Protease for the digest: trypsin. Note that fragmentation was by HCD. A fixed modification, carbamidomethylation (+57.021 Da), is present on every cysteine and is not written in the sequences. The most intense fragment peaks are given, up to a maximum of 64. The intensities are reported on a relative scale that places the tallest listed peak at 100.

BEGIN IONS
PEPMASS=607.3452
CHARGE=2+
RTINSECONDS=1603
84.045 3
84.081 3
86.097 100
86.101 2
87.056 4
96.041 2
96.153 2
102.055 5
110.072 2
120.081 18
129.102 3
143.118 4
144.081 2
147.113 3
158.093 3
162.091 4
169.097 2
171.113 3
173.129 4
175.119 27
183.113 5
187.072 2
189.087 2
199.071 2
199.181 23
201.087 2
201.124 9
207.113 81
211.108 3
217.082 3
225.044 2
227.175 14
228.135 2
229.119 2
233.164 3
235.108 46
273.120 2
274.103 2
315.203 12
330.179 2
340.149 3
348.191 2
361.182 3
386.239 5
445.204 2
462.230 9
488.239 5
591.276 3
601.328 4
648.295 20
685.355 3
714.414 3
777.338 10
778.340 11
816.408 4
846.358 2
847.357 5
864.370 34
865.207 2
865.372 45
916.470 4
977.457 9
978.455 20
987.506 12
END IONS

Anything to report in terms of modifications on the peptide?
No, there is none to report.

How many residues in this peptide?
The peptide has 12 residues.

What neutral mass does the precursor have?
First m/z − 1.00728, then × 2: 1212.676 Da.

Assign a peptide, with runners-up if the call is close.
1. ILASDLSQAPAK [0.99]

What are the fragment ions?
147.113  y1
315.203  y3
386.239  y4
601.328  y6
714.414  y7
916.470  y9
987.506  y10
227.175  b2
129.102  y1-H2O
201.124  y2-NH3
199.181  a2
274.103  int(ASD)
84.045  imm Q-NH3
84.081  imm K-NH3
86.097  imm L/I